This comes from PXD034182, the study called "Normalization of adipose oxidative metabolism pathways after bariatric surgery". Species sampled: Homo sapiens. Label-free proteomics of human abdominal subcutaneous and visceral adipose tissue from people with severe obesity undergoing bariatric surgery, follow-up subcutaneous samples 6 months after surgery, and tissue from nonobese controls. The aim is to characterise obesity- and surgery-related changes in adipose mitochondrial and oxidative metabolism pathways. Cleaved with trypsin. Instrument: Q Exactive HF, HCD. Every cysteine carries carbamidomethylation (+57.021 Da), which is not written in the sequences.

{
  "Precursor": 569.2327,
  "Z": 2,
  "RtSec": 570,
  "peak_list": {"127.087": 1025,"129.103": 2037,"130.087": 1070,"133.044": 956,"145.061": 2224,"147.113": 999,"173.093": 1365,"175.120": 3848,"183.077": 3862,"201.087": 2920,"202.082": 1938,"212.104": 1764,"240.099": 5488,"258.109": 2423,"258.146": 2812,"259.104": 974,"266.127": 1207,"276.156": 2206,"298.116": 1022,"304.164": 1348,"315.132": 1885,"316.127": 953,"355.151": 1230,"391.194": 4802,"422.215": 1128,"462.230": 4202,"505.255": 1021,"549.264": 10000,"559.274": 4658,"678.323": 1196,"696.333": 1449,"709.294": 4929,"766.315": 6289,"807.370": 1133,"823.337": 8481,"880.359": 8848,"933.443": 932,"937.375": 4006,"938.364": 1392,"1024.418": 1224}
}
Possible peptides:
1. (+42.01)-ASGGGGCSASER | high
Modifications: acetylation on the N-terminus | Theoretical neutral mass: 1136.4517 Da | Mass error: -0.7 ppm | Matched intensity: 75% | Source protein: Sorting nexin-1 (SNX1, Q13596) | Position in protein: 2-13 | Taxon: Homo sapiens | Observed mass: 1136.451 Da | Order taken from the database: none
Peaks accounted for: 133.044 imm C(cam); 145.061 internal SG; 173.093 a2; 175.120 y1; 183.077 b2-H2O; 201.087 b2; 202.082 internal SGG; 240.099 b3-H2O; 258.109 b3; 259.104 internal SGGG; 304.164 y2; 315.132 b4; 355.151 y6²⁺; 391.194 y3; 462.230 y4; 549.264 y5; 709.294 y6; 766.315 y7; 823.337 y8; 880.359 y9; 937.375 y10; 1024.418 y11